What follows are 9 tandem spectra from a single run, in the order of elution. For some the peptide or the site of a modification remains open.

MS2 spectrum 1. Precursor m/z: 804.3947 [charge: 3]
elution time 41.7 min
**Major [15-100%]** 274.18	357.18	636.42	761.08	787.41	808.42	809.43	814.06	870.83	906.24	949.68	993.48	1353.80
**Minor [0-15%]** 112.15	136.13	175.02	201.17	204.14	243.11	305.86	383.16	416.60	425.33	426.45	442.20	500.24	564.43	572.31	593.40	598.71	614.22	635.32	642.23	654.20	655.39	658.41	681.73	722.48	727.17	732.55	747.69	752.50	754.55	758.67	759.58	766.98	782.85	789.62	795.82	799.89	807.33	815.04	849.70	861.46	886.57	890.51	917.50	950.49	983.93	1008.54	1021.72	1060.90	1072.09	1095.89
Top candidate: unidentified

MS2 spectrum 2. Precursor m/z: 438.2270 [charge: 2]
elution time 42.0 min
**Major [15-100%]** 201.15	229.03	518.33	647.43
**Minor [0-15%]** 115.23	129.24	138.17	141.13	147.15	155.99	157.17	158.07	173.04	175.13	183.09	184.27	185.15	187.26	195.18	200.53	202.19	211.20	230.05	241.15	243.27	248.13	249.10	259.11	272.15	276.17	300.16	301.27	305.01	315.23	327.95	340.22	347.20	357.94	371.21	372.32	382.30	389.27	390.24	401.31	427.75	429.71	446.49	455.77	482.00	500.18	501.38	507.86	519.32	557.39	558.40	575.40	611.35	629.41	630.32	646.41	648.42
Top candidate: DLEELTR
Confidence in the match: 0.90
PTMs: none
Share of listed intensity explained: 65%
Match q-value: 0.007
Explained peaks: {"y1": 175.13, "a2": 201.15, "b2": 229.03, "y2-NH3": 259.11, "y2": 276.17, "y3": 389.27, "y3 isotope": 390.24, "y4-NH3": 501.38, "y4": 518.33, "y4 isotope": 519.32, "y5-H2O": 629.41, "y5": 647.43, "y5 isotope": 648.42}

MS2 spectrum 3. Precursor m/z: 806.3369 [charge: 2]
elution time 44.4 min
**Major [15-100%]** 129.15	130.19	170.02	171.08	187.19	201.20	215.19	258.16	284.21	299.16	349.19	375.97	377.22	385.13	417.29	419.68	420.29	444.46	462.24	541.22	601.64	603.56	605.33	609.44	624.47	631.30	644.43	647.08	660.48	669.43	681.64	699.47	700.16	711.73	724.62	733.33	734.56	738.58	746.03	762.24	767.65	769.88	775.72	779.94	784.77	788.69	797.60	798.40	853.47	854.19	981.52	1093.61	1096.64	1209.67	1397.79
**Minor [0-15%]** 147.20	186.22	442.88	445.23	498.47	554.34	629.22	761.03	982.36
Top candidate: unidentified

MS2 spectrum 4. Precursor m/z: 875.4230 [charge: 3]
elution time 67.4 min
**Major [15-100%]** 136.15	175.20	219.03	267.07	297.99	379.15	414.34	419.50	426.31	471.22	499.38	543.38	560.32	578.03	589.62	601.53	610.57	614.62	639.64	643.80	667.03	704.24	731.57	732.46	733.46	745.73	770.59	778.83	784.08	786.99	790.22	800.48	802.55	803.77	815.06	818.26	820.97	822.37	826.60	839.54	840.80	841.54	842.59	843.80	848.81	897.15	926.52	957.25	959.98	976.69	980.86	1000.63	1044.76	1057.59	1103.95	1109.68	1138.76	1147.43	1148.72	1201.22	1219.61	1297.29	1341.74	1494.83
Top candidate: DGVVQERNFDSYQPTRISEMPR
Confidence in the match: 0.30
Explained peaks: {"immonium Y": 136.15, "y1": 175.20, "b5": 499.38, "y15^3+": 614.62, "y6": 732.46, "y6 isotope": 733.46, "y13^2+": 790.22, "b14^2+ or y20^3+": 818.26}

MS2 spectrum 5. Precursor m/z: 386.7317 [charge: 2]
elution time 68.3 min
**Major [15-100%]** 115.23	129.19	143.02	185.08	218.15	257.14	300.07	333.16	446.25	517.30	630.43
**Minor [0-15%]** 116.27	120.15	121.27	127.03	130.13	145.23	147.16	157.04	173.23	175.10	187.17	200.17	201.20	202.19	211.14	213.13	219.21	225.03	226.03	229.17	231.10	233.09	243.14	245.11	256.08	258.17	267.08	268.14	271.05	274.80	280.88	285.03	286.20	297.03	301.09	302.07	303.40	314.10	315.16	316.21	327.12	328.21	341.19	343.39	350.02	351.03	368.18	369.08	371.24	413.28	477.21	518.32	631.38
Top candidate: AAIAEGLK
Confidence in the match: 0.65
Explained peaks: {"a2": 115.23, "y1-H2O": 129.19, "b2": 143.02, "y1": 147.16, "y2-NH3": 243.14, "b3": 256.08, "b4": 327.12, "y4": 446.25, "y5": 517.30, "y5 isotope": 518.32, "y6": 630.43, "y6 isotope": 631.38}

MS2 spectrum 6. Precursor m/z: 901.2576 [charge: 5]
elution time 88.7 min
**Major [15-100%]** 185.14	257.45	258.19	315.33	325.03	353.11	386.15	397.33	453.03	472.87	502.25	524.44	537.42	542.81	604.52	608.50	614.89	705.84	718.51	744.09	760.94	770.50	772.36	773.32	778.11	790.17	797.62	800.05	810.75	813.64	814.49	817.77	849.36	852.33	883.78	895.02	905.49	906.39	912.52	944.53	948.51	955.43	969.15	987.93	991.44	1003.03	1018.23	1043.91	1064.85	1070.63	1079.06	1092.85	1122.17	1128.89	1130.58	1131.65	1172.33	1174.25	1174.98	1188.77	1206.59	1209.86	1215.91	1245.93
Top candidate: no reliable match

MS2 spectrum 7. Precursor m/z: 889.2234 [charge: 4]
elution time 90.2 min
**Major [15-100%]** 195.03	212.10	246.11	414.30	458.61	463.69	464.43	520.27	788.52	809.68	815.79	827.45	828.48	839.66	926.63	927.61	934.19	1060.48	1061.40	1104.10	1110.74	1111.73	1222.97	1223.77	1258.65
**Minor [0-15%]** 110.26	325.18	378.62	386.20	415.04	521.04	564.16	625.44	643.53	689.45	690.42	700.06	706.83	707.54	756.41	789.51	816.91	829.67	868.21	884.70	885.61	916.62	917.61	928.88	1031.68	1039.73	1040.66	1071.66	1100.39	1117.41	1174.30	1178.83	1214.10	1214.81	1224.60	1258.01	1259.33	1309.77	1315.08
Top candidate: no confident match

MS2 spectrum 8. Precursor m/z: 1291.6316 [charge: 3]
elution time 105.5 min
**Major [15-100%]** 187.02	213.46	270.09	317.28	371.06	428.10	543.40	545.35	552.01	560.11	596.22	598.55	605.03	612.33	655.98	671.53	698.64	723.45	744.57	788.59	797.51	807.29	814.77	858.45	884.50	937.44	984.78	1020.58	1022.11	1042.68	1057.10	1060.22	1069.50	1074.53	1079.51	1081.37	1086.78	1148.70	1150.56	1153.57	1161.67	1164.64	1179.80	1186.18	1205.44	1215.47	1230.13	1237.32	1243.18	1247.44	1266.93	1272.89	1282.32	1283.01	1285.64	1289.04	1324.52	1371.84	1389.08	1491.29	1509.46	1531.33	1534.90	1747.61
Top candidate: none found

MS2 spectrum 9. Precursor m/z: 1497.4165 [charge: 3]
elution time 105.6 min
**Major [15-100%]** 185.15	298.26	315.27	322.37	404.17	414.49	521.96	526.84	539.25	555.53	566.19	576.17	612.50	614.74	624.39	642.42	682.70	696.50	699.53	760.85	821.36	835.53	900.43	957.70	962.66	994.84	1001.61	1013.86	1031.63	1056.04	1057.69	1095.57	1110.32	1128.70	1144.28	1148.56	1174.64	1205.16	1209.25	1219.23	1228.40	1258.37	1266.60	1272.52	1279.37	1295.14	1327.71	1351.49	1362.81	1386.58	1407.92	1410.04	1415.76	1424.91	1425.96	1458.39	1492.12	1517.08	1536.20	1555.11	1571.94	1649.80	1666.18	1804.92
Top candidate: no peptide assigned

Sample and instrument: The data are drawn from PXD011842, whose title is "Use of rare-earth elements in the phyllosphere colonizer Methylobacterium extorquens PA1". The origin of the sample is Methylorubrum extorquens PA1. Sample details: strain: PA1; material: bacterial cells. The enzyme used for digestion was trypsin. The peptide ions were fragmented by HCD; the mass spectrometer was Orbitrap Fusion. Expect fragment mass errors of up to 0.5 m/z.